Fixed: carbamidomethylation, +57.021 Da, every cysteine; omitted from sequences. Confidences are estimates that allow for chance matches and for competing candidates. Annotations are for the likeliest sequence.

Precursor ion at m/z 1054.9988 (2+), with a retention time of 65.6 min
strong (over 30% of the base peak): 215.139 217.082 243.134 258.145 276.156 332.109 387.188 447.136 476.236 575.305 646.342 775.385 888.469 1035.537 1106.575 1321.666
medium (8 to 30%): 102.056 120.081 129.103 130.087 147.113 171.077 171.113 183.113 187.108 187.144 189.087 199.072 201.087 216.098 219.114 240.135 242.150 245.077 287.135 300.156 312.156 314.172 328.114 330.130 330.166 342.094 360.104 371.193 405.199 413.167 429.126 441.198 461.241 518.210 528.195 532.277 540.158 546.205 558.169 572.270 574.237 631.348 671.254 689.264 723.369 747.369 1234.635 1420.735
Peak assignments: {"y1": 147.113, "y2": 276.156, "y3": 405.199, "y4": 476.236, "y5": 575.305, "y6": 646.342, "y7": 775.385, "y8": 888.469, "y9": 1035.537, "y10": 1106.575, "y11": 1234.635, "y12": 1321.666, "y13": 1420.735, "b2": 243.134, "b3": 330.166, "b5": 574.237, "b6": 689.264, "y1-H2O": 129.103, "y1-NH3": 130.087, "y2-H2O": 258.145, "y3-H2O": 387.188, "b3-H2O": 312.156, "b4-H2O": 441.198, "b6-H2O": 671.254, "a2": 215.139, "internal AV": 171.113, "internal VS": 187.108, "internal ES-CO": 189.087, "internal ES-H2O": 199.072, "internal EA": 201.087, "internal SQ": 216.098, "internal ES": 217.082, "internal AF": 219.114, "internal AVA": 242.150, "internal ED": 245.077, "internal SQA": 287.135, "internal EAV": 300.156, "internal LEA": 314.172, "internal DDV": 330.130, "internal SED": 332.109, "internal EDD-H2O": 342.094, "internal EDD": 360.104, "internal EAVA": 371.193, "internal SEDD": 447.136, "internal AFLE": 461.241, "imm(E)": 102.056, "imm(F)": 120.081}
Proposed peptides:
  LESEDDVSQAFLEAVAEEK 0.99
Modifications: none
Calculated monoisotopic mass: 2107.9797 Da
Precursor error: +1.6 ppm
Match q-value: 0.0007
Observed mass: 2107.983 Da
Order not fixed by the main ion series: L1-E2, E4-D5

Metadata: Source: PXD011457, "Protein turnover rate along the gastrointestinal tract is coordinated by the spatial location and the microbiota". This sample is of Mus musculus origin. Sample conditions: treatment: germ-free. Digest: trypsin. Fragmentation | HCD.